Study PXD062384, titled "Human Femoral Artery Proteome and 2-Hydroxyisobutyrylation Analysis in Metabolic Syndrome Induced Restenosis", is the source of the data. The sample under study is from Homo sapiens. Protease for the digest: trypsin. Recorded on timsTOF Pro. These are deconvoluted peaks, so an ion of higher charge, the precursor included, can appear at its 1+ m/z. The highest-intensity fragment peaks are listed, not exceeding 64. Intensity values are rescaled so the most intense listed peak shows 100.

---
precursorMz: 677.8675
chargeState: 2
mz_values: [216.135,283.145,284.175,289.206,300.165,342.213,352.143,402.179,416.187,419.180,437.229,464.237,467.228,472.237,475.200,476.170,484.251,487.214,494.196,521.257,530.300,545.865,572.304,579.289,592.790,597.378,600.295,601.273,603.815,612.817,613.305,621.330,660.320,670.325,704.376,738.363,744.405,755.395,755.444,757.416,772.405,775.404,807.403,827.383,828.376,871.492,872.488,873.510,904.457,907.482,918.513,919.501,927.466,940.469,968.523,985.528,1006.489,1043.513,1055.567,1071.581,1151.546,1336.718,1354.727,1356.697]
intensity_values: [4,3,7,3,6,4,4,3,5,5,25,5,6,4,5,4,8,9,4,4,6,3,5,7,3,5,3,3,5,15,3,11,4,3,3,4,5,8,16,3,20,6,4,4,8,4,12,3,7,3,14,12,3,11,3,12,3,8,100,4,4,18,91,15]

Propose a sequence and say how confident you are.
IWHYTGSILHK - 99%

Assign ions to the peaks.
284.175 is y2, 597.378 is y5, 755.444 is y7, 918.513 is y8, 1055.567 is y9, 621.330 is y10^2+, 300.165 is b2, 437.229 is b3, 600.295 is b4, 1071.581 is b9, 612.817 is y10-17^2+, 827.383 is b7-18, 940.469 is b8-18, 572.304 is a4, 1354.727 is precursor, 402.179 is int. HYT, 487.214 is int. WHY